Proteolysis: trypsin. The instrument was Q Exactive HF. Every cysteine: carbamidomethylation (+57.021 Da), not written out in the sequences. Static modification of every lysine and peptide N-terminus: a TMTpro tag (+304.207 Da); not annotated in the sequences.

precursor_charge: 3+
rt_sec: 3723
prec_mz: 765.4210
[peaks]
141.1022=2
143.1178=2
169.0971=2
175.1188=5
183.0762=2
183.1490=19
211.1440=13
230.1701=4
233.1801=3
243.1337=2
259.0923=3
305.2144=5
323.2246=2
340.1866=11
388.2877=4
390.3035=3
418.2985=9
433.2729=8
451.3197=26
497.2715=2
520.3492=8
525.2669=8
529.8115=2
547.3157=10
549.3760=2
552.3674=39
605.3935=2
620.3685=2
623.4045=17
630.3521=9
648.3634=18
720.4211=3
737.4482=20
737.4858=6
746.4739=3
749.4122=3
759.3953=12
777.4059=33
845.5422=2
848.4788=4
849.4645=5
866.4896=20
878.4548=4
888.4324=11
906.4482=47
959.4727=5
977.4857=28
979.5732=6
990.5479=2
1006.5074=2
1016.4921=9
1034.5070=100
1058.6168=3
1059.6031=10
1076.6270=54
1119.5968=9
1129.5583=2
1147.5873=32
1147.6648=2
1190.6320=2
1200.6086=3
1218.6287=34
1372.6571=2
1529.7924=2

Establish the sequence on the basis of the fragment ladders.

Precursor neutral mass is 2293.241 Da (m/z 765.4210, charge state 3+).

For the y series, read from the C-terminus and start from water plus a proton (19.018):
y1 451.3197: +432.3019 = K(+304.21)
y2 552.3674: +101.0477 = T
y3 623.4045: +71.0371 = A
y4 737.4482: +114.0437 = N
y5 866.4896: +129.0414 = E
y6 979.5732: +113.0836 = L/I
y7 1076.6270: +97.0538 = P
y8 1147.6648: +71.0378 = A
Step from the final y ion to the whole peptide (MH+): 1146.58 = residues left unassigned

b ladder from the N-terminus, baseline proton = 1.007:
b1 433.2729: +432.2656 = Q with the terminal +304.21
b2 547.3157: +114.0428 = N
b3 648.3634: +101.0477 = T
b4 777.4059: +129.0425 = E
b5 906.4482: +129.0423 = E
b6 977.4857: +71.0375 = A
b7 1034.5070: +57.0213 = G
b8 1147.5873: +113.0803 = L/I
b9 1218.6287: +71.0414 = A

The peptide QNTEEAGLAPLENATK is the match, with a theoretical mass of 2293.241 Da. The steps do not tell L from I, so the letters chosen there are not shown by the ladders.

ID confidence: very strong, 99%
Peak annotations: b7 = 1034.5070; y7 = 1076.6270; b5 = 906.4482; y2 = 552.3674; b9 = 1218.6287; b4 = 777.4059; b8 = 1147.5873; b6 = 977.4857; y1 = 451.3197; y5 = 866.4896; y4 = 737.4482; int PL-28 = 183.1490; b3 = 648.3634; y3 = 623.4045; int PL = 211.1440; b4-18 = 759.3953; int PLE = 340.1866; b5-18 = 888.4324; b2 = 547.3157; y7-17 = 1059.6031; b7-18 = 1016.4921; a8 = 1119.5968; b3-18 = 630.3521; int PLENA = 525.2669; b1 = 433.2729; y6 = 979.5732; intact tag = 305.2144; b6-18 = 959.4727; y5-17 = 849.4645; y5-18 = 848.4788; a5 = 878.4548; b9-18 = 1200.6086; a4 = 749.4122; int EE = 259.0923; y4-17 = 720.4211; y7-18 = 1058.6168; int AP = 169.0971; a3 = 620.3685; a7 = 1006.5074; a9 = 1190.6320; y8 = 1147.6648; y7-18^2 = 529.8115; int AP-28 = 141.1022; y3-18 = 605.3935; int LE = 243.1337